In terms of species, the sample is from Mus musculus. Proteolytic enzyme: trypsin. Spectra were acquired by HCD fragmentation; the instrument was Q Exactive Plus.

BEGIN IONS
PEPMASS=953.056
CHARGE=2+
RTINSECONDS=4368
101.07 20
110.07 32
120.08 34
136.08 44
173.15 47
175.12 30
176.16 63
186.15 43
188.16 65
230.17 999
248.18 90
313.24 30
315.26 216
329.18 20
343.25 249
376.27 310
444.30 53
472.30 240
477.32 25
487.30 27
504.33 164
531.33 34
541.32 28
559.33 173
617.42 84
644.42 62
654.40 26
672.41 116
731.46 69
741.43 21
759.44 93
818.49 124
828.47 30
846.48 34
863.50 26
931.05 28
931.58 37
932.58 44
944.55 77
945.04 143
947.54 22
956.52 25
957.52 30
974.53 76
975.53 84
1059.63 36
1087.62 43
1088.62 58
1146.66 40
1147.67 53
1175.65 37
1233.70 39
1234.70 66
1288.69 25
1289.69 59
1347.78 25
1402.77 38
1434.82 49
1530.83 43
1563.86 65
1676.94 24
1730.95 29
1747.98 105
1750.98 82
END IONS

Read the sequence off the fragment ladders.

With m/z 953.056 and charge 2+, the precursor has a neutral mass of 1904.097 Da.

y ladder (C-terminus first), start = water + proton (19.018):
y1 376.27: +357.25 = K(+229.16)
y2 504.33: +128.06 = Q
y3 617.42: +113.09 = L/I
y4 731.46: +114.04 = N
y5 818.49: +87.03 = S
y6 931.58: +113.09 = L/I
y7 1059.63: +128.05 = Q
y8 1146.66: +87.03 = S
y9 1233.70: +87.04 = S
Delta (MH+ - last y): 671.40 = a gap (residues unknown)

b ladder (N-terminus first), start = proton (1.007):
b1 343.25: +342.24 = L/I with the terminal +229.16
b2 472.30: +129.05 = E
b3 559.33: +87.03 = S
b4 672.41: +113.08 = L/I
b5 759.44: +87.03 = S
b6 846.48: +87.04 = S
b7 974.53: +128.05 = Q
b8 1087.62: +113.09 = L/I
b10 1288.69: +201.07 = maybe N + S; order not shown
From the last b ion to the whole peptide (MH+, less water): 598.40 = a gap (residues unknown)

Assigned peptide (tmt)-IESLSSQLSNLQK(tmt), theoretical mass 1904.098 Da. These steps cannot tell L from I.

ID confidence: 99%
What each peak is: y1 at 376.27; y2 at 504.33; y3 at 617.42; y4 at 731.46; y5 at 818.49; y6 at 931.58; y7 at 1059.63; y8 at 1146.66; y9 at 1233.70; b1 at 343.25; b2 at 472.30; b3 at 559.33; b4 at 672.41; b5 at 759.44; b6 at 846.48; b7 at 974.53; b8 at 1087.62; b10 at 1288.69; y2-17 at 487.30; b3-18 at 541.32; b4-18 at 654.40; b5-18 at 741.43; b6-18 at 828.47; b7-18 at 956.52; a1 at 315.26; a2 at 444.30; a3 at 531.33; a4 at 644.42; parent-17^2 at 944.55; int SQL at 329.18; immonium Q at 101.07; tag ion at 230.17; parent-17^2 M+1 at 945.04; b7-18 M+1 at 957.52; b7 M+1 at 975.53; b8 M+1 at 1088.62; y8 M+1 at 1147.67